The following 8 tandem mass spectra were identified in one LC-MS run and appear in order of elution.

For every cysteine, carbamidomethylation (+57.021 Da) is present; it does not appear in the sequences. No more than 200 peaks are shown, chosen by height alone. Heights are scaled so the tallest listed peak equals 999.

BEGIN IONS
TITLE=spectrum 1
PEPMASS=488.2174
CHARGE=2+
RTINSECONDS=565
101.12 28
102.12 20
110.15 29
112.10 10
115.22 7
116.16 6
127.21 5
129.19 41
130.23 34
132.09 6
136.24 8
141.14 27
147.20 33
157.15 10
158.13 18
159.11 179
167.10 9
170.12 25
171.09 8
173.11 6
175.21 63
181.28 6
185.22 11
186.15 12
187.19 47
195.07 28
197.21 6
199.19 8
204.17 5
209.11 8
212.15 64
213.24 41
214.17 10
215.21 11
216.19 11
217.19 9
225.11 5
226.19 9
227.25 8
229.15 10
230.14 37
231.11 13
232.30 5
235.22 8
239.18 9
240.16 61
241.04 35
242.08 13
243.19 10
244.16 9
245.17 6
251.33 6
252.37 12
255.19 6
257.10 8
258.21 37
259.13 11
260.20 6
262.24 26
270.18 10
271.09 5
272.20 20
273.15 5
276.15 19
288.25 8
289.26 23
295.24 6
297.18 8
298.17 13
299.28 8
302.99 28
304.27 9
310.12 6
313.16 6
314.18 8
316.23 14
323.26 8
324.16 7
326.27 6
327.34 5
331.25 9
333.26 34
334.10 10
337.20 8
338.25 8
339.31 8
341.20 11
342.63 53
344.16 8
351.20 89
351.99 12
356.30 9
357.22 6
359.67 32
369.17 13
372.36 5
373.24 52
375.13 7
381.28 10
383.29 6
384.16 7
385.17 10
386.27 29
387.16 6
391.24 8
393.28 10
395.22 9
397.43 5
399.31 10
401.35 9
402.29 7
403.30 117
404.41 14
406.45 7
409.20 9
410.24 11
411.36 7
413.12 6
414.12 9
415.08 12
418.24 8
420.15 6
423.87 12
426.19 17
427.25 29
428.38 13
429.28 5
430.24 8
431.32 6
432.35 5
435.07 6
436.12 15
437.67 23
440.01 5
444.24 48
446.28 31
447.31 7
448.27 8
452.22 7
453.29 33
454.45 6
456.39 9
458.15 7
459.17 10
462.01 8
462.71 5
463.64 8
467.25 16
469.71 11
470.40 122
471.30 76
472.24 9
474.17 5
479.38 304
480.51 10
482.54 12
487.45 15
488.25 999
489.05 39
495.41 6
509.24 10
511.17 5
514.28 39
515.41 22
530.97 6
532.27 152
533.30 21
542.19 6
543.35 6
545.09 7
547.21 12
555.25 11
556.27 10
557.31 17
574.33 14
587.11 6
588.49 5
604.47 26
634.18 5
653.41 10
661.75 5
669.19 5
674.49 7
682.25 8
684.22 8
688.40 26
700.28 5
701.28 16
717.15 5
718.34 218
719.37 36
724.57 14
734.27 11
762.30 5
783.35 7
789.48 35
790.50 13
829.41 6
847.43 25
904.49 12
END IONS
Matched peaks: 479.38 is parent-H2O++ | 718.34 is y5 | 159.11 is immonium W | 532.27 is y4 | 403.30 is y3 | 175.21 is y1 | 240.16 is b2-H2O | 444.24 is b3 | 514.28 is y4-H2O | 230.14 is a2 | 258.21 is b2 | 719.37 is y5 isotope | 359.67 is y5++ | 427.25 is b3-NH3 | 386.27 is y3-NH3 | 101.12 is a1 | 847.43 is y6 | 289.26 is y2 | 533.30 is y4 isotope | 426.19 is b3-H2O | 404.41 is y3 isotope | 555.25 is b4-H2O | 783.35 is b6-H2O | 829.41 is y6-H2O | 387.16 is y3-NH3 isotope
Candidate sequences:
#1 QEWENNR (confidence 99%)
Error: -0.4 ppm

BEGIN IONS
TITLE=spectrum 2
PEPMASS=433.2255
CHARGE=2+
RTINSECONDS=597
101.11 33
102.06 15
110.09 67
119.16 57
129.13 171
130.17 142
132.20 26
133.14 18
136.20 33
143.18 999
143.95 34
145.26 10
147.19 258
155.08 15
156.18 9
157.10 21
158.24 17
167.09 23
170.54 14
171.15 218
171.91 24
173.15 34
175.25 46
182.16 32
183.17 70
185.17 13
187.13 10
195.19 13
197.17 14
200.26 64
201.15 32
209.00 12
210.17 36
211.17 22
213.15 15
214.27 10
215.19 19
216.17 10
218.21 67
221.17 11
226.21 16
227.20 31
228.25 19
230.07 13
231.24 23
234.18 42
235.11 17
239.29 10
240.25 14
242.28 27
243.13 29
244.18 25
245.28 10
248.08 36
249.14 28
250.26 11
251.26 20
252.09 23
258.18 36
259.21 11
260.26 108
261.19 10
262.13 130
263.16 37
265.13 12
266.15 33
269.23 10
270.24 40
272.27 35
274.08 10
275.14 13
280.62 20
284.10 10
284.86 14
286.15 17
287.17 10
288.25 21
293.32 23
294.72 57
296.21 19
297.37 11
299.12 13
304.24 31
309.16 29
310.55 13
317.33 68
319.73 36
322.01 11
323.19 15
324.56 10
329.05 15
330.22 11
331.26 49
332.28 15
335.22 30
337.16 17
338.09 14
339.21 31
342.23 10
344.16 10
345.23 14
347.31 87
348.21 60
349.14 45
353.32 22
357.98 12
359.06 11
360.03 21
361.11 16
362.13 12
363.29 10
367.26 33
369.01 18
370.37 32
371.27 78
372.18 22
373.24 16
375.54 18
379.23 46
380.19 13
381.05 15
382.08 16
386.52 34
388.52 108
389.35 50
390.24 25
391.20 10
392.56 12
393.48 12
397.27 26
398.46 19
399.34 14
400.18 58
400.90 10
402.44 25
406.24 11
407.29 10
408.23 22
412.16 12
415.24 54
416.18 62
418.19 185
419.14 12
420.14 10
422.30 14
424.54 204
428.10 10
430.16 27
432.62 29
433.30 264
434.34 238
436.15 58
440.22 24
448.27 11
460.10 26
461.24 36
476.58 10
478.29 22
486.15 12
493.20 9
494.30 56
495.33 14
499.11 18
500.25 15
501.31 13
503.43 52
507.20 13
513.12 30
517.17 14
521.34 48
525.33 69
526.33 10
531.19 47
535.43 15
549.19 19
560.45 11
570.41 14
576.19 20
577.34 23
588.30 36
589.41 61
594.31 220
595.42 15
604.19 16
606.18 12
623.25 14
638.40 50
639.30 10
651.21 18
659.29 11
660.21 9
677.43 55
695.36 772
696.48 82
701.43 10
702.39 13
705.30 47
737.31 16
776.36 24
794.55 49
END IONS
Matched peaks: 143.18 is a2 | 695.36 is y6 | 147.19 is y1 | 594.31 is y5 | 171.15 is b2 | 424.54 is parent-H2O++ | 129.13 is y1-H2O | 260.26 is y2 | 347.31 is y3 | 696.48 is y6 isotope | 677.43 is y6-H2O | 794.55 is y7 | 588.30 is b6-H2O | 272.27 is b3 | 242.28 is y2-H2O | 577.34 is y5-NH3 | 595.42 is y5 isotope
Candidate sequences:
#1 AVTCSSIK (confidence 95%)
Error: -1.2 ppm

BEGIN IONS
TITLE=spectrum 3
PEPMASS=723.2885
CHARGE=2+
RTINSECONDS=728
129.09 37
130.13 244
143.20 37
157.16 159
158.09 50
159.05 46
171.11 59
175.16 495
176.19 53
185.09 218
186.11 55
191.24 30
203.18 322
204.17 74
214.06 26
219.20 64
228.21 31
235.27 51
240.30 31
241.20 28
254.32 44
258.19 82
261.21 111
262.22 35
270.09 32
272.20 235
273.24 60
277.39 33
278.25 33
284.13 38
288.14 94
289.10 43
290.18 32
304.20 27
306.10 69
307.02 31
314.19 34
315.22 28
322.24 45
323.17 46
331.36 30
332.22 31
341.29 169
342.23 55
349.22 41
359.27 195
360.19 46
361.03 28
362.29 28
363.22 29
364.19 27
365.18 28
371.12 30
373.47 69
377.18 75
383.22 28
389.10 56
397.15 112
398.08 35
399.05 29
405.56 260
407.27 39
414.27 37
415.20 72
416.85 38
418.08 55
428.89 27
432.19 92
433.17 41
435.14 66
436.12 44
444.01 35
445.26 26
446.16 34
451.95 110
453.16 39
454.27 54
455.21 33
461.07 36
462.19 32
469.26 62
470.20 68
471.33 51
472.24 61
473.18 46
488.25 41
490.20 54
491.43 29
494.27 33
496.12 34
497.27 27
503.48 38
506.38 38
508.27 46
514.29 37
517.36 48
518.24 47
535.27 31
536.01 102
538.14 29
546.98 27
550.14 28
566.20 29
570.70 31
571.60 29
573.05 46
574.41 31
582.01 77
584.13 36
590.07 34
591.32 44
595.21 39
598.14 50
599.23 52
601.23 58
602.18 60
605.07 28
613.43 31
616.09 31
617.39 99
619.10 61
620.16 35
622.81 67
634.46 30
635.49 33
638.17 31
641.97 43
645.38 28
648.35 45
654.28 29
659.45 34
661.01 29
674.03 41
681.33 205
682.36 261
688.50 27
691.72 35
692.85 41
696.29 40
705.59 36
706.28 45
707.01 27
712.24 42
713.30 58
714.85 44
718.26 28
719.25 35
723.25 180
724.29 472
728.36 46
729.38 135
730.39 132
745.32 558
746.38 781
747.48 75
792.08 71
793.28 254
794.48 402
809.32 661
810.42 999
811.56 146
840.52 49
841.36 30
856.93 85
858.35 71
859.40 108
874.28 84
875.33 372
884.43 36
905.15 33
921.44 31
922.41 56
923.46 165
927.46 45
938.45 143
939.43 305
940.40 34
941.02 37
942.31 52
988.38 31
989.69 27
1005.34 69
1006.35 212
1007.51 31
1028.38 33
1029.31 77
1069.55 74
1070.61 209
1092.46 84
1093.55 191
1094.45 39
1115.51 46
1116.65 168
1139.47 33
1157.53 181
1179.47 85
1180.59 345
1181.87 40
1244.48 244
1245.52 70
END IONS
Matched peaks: 809.32 is y6 | 175.16 is y1 or a2 | 203.18 is b2 | 405.56 is y6++ | 272.20 is b3-H2O | 185.09 is b2-H2O | 359.27 is b4-H2O | 157.16 is y1-H2O | 938.45 is y7 | 377.18 is b4 | 469.26 is y3 | 490.20 is b5-H2O | 360.19 is b4-H2O isotope | 508.27 is b5 | 322.24 is y2 | 712.24 is y5
Candidate sequences:
#1 TTSSMEPNEM(+15.99)M(+15.99)R (confidence 99%)
Error: -0.6 ppm

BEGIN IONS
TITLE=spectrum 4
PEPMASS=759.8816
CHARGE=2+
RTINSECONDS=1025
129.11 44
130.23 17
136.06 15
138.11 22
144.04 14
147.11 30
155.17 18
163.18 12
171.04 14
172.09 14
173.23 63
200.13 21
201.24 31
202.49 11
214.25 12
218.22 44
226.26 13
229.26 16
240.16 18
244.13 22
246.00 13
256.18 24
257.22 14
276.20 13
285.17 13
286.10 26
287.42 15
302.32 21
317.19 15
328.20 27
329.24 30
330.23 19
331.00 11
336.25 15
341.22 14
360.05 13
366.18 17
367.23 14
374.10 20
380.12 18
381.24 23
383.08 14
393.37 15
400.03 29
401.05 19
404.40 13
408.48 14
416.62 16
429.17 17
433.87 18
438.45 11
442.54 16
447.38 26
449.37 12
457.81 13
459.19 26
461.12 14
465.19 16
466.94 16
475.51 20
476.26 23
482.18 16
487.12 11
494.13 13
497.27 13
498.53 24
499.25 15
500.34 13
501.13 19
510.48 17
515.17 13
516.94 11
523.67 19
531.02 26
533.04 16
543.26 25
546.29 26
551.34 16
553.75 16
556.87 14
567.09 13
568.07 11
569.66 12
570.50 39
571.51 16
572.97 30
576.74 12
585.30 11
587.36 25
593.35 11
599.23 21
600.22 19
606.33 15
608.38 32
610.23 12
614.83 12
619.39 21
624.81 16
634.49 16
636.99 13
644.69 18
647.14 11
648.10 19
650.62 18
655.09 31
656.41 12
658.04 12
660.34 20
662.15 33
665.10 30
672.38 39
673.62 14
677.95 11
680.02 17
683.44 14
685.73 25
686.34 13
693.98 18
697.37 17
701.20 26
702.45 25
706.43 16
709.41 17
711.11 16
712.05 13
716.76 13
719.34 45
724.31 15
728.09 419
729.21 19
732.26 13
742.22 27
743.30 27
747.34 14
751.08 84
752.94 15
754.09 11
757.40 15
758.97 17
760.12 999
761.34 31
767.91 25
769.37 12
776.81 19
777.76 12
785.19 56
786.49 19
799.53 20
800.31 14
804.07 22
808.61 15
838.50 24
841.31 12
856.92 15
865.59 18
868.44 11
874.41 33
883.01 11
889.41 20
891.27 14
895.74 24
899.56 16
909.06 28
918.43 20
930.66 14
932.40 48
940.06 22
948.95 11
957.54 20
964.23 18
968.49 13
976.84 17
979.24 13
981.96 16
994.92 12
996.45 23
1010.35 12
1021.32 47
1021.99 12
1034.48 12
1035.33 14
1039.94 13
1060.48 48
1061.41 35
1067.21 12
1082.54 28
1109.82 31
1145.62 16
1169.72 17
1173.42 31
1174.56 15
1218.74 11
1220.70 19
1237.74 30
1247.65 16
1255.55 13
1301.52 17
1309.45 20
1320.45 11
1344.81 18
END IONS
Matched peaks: 751.08 is parent-H2O++ | 785.19 is b6 | 1060.48 is b8 | 932.40 is b7 | 218.22 is y2 | 570.50 is y5-NH3 | 672.38 is b5 | 1061.41 is b8 isotope | 147.11 is y1 | 543.26 is b4 | 587.36 is y5 | 1301.52 is b10 | 571.51 is y5-NH3 isotope | 285.17 is b2
Candidate sequences:
#1 RQEEELM(+15.99)QLQAK (confidence 99%)
Error: -1.4 ppm

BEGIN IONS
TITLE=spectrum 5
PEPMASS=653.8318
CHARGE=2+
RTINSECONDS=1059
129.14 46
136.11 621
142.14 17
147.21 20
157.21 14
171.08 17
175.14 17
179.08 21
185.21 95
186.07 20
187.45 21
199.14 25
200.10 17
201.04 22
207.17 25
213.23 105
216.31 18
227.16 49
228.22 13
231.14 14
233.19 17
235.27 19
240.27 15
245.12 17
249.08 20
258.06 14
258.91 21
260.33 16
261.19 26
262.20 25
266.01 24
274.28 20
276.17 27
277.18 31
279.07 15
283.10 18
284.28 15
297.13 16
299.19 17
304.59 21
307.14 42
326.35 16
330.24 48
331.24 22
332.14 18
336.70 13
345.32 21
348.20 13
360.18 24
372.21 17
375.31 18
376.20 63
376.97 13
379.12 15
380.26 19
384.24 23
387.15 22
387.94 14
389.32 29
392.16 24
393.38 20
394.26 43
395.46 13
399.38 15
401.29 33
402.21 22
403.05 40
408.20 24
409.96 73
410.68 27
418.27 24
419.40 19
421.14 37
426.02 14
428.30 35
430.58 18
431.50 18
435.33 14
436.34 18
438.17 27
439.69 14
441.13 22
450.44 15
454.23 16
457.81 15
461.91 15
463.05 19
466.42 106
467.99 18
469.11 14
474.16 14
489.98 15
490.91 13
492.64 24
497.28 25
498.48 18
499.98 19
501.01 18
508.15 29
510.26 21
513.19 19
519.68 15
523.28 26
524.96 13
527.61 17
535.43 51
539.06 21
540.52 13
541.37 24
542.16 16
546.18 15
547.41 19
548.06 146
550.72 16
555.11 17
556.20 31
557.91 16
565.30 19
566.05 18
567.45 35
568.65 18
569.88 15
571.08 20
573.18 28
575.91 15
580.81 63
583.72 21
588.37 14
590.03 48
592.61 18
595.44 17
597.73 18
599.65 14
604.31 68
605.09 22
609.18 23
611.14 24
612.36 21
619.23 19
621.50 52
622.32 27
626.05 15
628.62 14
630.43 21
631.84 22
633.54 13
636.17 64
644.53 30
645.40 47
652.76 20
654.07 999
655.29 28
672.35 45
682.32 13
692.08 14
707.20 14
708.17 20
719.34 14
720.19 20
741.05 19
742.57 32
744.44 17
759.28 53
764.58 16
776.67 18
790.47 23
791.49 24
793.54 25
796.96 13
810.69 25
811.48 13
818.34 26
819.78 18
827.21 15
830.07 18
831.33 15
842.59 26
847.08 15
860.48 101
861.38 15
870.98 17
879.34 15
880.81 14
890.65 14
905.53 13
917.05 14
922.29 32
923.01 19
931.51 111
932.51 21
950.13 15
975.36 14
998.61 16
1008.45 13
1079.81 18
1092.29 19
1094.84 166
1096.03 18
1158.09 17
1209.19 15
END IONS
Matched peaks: 136.11 is immonium Y | 1094.84 is y9 | 548.06 is y9++ | 931.51 is y8 | 466.42 is y8++ | 213.23 is b2 | 860.48 is y7 | 185.21 is a2 | 604.31 is y10++ | 376.20 is b3 | 759.28 is y6 | 535.43 is y4 | 375.31 is y3 | 1096.03 is y9 isotope | 175.14 is y1 | 861.38 is y7 isotope
Candidate sequences:
#1 VLYATSHCSLR (confidence 99%)
Error: -0.7 ppm

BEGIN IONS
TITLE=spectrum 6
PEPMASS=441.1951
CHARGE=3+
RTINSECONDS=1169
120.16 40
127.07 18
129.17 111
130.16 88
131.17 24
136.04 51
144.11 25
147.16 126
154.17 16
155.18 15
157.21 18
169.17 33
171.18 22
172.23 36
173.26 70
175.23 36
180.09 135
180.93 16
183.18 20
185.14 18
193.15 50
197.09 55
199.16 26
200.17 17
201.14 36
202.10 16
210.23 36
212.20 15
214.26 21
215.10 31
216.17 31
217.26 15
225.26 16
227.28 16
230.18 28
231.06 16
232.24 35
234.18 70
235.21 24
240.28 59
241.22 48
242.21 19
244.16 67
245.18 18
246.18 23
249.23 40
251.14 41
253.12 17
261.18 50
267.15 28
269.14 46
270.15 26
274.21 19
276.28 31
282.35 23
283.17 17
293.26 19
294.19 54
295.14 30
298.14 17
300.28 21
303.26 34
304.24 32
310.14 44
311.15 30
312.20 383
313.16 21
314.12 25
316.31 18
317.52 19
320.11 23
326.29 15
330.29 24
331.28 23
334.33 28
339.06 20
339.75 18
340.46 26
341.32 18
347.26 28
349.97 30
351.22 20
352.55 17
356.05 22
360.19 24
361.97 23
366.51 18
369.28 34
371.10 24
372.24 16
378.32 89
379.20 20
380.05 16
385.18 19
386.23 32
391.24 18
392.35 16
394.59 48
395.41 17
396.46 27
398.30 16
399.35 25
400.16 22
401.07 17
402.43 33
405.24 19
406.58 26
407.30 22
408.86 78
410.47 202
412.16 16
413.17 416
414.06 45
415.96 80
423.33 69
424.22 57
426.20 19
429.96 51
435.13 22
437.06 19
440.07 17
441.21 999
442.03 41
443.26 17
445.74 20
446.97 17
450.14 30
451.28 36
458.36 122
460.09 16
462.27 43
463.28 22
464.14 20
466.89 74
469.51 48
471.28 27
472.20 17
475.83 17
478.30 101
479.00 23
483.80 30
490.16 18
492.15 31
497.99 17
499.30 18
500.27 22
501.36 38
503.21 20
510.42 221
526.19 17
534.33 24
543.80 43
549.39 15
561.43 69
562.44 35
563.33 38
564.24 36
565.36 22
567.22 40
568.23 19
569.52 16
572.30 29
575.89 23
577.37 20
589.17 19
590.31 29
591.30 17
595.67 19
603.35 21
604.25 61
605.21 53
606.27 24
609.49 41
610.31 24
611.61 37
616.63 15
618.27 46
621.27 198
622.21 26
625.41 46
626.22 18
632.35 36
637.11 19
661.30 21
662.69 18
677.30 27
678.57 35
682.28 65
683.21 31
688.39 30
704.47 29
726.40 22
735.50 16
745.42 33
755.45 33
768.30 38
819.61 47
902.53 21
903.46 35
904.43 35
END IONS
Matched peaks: 510.42 is y8++ | 410.47 is y6++ | 147.16 is y1 | 378.32 is b7++ | 466.89 is y7++ | 682.28 is y5 | 604.25 is y10++ | 294.19 is y2 | 567.22 is y4 | 303.26 is b3 | 755.45 is b7 | 683.21 is y5 isotope | 503.21 is b5 | 568.23 is y4 isotope
Candidate sequences:
#1 NGMSLHDCLM(+15.99)K (confidence 99%)
Error: +0.8 ppm

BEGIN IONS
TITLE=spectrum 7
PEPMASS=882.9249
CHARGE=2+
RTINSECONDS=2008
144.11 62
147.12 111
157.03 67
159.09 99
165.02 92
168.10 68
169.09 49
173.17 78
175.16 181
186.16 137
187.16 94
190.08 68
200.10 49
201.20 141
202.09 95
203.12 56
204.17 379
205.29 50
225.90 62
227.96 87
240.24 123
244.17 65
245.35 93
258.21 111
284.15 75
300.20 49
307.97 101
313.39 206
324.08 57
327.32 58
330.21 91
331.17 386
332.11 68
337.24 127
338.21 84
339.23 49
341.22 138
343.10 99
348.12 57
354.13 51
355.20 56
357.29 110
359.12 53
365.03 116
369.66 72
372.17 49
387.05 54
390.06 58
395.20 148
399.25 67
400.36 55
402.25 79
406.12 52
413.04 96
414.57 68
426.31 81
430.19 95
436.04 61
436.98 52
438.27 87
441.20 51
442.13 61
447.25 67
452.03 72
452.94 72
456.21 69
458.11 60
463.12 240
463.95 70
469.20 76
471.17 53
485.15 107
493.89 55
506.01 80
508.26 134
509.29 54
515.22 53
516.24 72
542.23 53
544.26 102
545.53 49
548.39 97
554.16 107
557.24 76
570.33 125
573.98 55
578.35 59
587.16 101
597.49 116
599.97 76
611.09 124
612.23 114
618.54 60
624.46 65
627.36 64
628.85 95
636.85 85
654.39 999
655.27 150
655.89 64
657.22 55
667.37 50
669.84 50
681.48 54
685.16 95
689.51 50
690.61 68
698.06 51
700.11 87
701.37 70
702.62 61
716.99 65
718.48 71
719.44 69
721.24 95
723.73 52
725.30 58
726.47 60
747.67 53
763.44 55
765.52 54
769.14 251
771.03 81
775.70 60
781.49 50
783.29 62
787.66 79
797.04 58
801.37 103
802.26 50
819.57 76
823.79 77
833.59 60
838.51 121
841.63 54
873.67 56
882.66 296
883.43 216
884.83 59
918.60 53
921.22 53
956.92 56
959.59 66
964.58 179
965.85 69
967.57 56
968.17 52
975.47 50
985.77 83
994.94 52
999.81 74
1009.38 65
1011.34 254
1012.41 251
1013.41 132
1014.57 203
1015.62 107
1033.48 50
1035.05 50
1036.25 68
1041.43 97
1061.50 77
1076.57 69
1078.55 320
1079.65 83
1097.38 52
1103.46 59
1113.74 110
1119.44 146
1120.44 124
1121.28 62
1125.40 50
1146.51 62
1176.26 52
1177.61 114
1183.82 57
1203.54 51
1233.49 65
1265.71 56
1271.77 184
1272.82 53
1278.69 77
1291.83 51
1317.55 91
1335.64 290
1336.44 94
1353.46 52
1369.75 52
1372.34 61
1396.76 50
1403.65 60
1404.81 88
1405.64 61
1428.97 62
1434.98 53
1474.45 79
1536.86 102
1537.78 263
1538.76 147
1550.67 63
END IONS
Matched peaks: 654.39 is y6 | 331.17 is b3 or y3 | 1078.55 is y9 | 1335.64 is y12 | 175.16 is a2 | 964.58 is y8 | 655.27 is y6 isotope | 570.33 is b6-H2O | 1177.61 is y10 | 147.12 is y1 | 801.37 is b8 or y7 | 430.19 is b4 | 1336.44 is y12 isotope | 1079.65 is y9 isotope | 402.25 is a4 | 1061.50 is y9-NH3 | 1278.69 is y11 | 469.20 is b5-H2O
Candidate sequences:
#1 DSQVGTVNYM(+15.99)PPEAIK (confidence 98%)
Error: -2.7 ppm

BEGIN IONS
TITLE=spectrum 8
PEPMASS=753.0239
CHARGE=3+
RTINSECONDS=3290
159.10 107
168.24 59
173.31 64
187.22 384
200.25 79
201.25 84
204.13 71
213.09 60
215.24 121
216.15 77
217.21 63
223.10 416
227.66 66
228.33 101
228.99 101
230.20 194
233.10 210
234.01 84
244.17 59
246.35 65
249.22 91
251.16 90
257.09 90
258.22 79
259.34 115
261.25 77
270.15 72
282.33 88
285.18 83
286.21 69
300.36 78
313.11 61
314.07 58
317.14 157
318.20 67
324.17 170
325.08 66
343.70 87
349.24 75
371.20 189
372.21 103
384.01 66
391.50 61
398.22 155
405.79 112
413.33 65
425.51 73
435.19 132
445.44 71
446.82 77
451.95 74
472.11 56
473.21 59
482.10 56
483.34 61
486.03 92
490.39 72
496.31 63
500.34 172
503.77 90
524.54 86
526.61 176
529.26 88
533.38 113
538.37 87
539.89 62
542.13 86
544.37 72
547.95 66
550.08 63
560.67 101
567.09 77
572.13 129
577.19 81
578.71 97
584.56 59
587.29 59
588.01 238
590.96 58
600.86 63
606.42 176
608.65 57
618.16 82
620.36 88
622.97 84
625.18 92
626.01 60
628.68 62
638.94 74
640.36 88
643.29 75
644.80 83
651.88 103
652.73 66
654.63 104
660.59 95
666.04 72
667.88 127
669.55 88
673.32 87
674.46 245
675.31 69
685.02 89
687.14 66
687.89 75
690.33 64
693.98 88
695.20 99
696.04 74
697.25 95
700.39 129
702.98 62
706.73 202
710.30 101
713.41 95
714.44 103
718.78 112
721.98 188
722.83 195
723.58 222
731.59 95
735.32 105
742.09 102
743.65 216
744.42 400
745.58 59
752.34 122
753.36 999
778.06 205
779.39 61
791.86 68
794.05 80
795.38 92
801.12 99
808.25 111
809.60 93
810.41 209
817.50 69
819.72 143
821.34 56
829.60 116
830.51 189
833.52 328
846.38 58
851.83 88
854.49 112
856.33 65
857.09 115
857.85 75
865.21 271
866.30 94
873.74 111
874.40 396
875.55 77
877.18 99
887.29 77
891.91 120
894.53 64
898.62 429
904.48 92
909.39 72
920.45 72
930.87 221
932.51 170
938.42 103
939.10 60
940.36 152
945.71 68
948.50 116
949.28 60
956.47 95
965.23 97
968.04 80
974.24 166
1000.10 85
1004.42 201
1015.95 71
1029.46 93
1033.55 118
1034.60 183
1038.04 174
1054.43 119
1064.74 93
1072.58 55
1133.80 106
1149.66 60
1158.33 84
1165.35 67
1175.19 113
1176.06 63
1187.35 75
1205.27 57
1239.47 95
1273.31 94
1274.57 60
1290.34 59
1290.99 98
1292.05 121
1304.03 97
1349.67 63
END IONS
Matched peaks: 223.10 is a2 | 874.40 is y14++ | 588.01 is y9++ | 930.87 is y15++ | 233.10 is b2-H2O | 810.41 is y6 | 1004.42 is y16++ | 398.22 is b3 | 435.19 is y3 | 854.49 is b14++ | 938.42 is y7 | 697.25 is y5 | 660.59 is b11++ | 251.16 is b2
Candidate sequences:
#1 SYM(+15.99)LQDSLEHVQLFDLM(+15.99)R (confidence 99%)
Error: -2.5 ppm

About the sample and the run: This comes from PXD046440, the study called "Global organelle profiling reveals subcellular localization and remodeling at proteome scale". The study's record names Homo sapiens and Human coronavirus OC43. The study maps the subcellular location of human proteins by immuno-capture of organelles and subcellular structures from HEK293 cells carrying CRISPR-introduced endogenous tags, followed by mass spectrometry. It also profiles how protein localization changes after infection with coronavirus OC43. A centrifugation-based nuclear/organelle/cytosol fractionation complements the immunoprecipitations. Experimental condition: strain: HEK293; material: cells. The sample was digested using trypsin. How were the spectra acquired? On Orbitrap Fusion Lumos, using HCD. Fragments were measured at unit resolution, so match them within 0.5 m/z.